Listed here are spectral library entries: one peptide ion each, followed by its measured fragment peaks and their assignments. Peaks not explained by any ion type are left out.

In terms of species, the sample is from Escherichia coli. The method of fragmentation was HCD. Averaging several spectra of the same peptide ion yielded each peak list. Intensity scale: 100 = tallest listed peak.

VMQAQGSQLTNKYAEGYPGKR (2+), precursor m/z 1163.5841
175.120 56 y(1)
203.123 9 a(2)
231.118 8 b(2)
260.109 8 int. MQ
328.165 7 int. QAQ
359.179 26 b(3)
430.216 18 b(4)
440.266 7 y(4)-NH3
457.292 82 y(4)
558.276 10 b(5)
615.296 7 b(6)
620.357 10 y(5)
677.377 54 y(6)
806.423 20 y(7)
830.392 10 b(8)
877.458 39 y(8)
884.960 16 y(16)(2+)
940.481 12 y(17)-NH3(2+)
943.477 13 b(9)
948.992 16 y(17)(2+)
984.508 27 y(18)(2+)
1040.034 22 y(19)-NH3(2+)
1040.524 66 y(9)
1048.536 26 y(19)(2+)
1114.065 14 y(20)(2+)
1155.089 100 precursor-NH3(2+)
1155.577 100 precursor-NH3(2+) 13C
1168.620 19 y(10)
1282.664 25 y(11)
1383.711 45 y(12)
1449.732 13 b(13)
1496.796 27 y(13)
1520.774 8 b(14)
1624.866 16 y(14)
1649.811 16 b(15)
1711.895 15 y(15)
1768.918 44 y(16)
1869.898 16 b(17)
1896.976 16 y(17)
1968.010 12 y(18)
2152.079 15 b(20)
ID confidence: confident

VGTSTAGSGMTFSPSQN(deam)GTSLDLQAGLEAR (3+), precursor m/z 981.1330
246.156 41 y(2)
295.140 17 int. PSQ-H2O
313.151 21 int. PSQ
313.187 21 int. LQA
375.198 32 y(3)
400.179 10 int. SPSQ
428.171 15 int. PSQN(deam)
488.284 11 y(4)
499.251 10 b(6)-H2O
545.305 68 y(5)
586.247 7 int. PSQN(deam)GT
616.342 80 y(6)
643.304 9 b(8)-H2O
727.376 8 y(7)-NH3
744.401 61 y(7)
778.393 8 y(15)-H2O(2+)
787.397 10 y(15)(2+)
831.369 14 b(10)-H2O
849.376 10 b(10)
857.485 59 y(8)
870.432 15 y(17)-H2O(2+)
879.438 44 y(17)(2+)
922.953 15 y(18)(2+)
932.412 16 b(11)-H2O
950.424 9 b(11)
972.513 100 y(9)
1079.483 19 b(12)-H2O
1085.598 50 y(10)
1097.493 11 b(12)
1166.514 29 b(13)-H2O
1172.627 58 y(11)
1184.524 20 b(13)
1273.676 23 y(12)
1330.697 27 y(13)
1427.714 12 y(14)-H2O
1445.724 61 y(14)
1660.817 8 y(16)
1757.869 11 y(17)
ID confidence: confident

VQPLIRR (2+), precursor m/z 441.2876
70.066 62 P immonium
72.082 100 V immonium
84.045 8 Q-NH3 immonium
86.097 38 L/I immonium
101.072 8 Q immonium
112.088 7 R-NH3 immonium
158.093 2 y(1)-NH3
175.119 33 y(1)
183.150 6 int. PL-CO
200.140 4 a(2)
211.108 16 b(2)-NH3
211.143 4 int. PL
226.119 2 int. QP
228.135 27 b(2)
319.211 8 y(5)-NH3(2+)
327.725 77 y(5)(2+)
383.241 13 y(6)-NH3(2+)
391.755 9 y(6)(2+)
444.306 2 y(3)
480.330 9 int. PLIR
557.392 2 y(4)
637.417 15 y(5)-NH3
654.442 40 y(5)
ID confidence: confident

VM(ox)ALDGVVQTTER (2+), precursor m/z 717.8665
101.071 11 Q immonium
102.055 11 E immonium
112.087 11 R-NH3 immonium
158.092 13 y(1)-NH3
175.119 100 y(1)
183.113 32 b(2)-CH4SO
247.111 64 b(2)
254.150 11 b(3)-CH4SO
318.148 48 b(3)
506.257 11 y(4)
634.317 16 y(5)
733.385 30 y(6)
889.475 61 y(8)
1004.503 61 y(9)
1117.586 27 y(10)
1188.623 52 y(11)
ID confidence: confident